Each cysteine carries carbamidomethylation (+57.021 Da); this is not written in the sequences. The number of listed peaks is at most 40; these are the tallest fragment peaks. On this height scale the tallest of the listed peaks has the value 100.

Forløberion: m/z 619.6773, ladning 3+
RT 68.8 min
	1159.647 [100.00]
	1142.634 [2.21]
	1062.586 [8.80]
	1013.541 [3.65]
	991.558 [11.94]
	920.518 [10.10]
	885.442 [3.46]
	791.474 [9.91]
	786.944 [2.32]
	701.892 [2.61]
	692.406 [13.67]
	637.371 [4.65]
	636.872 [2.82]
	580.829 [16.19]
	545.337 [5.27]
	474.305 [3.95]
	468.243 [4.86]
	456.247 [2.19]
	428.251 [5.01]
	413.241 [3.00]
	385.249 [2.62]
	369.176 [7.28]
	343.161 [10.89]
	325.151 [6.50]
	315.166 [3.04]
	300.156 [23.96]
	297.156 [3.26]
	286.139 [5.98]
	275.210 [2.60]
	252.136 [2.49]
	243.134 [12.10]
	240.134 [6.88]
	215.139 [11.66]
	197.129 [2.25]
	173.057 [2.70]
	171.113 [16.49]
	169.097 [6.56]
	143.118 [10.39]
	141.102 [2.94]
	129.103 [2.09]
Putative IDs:
#1 GDLGIEIPAAEVFAAQKK (confidence 0.99)
Monoisotopic mass: 1856.0044 Da; Precursor error: +3.1 ppm; Backbone bonds with an ion: 14 of 17; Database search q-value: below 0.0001; Source protein: Pyruvate kinase (SMACR_04927, A0A8S8ZME6); Order not shown by the fragments: G1-D2, A15-Q16
Annotated peaks: 275.210 [y2], 474.305 [y4], 545.337 [y5], 692.406 [y6], 791.474 [y7], 920.518 [y8], 991.558 [y9], 1062.586 [y10], 1159.647 [y11], 636.872 [y12++], 173.057 [b2], 286.139 [b3], 343.161 [b4], 456.247 [b5], 129.103 [y1-H2O], 1142.634 [y11-NH3], 325.151 [b4-H2O], 315.166 [a4], 428.251 [a5], 141.102 [internal PA-CO], 143.118 [internal LG-CO], 169.097 [internal PA], 171.113 [internal LG], 215.139 [internal IE-CO], 240.134 [internal PAA], 243.134 [internal IE], 300.156 [internal GIE], 369.176 [internal PAAE], 413.241 [internal LGIE], 468.243 [internal PAAEV]

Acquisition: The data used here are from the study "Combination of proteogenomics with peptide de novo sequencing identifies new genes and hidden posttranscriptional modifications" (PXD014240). Taxon: Sordaria macrospora. Proteogenomics study refining the genome annotation of the model fungus Sordaria macrospora by combining database searches, six-frame translation and de novo peptide sequencing. Wild-type mycelium was grown in different media (BMM, CM, SWG) and for different times (2 to 7 days) to cover developmental and physiological states, including detection of A-to-I RNA editing events. Sample details: strain: R19027 (wild type); genotype: wild type; genome: PRJNA391581; material: mycelium; time: 7 days; medium: BMM liquid medium; method: trypsin digestion, pH 8. The peptides come from proteins digested with trypsin.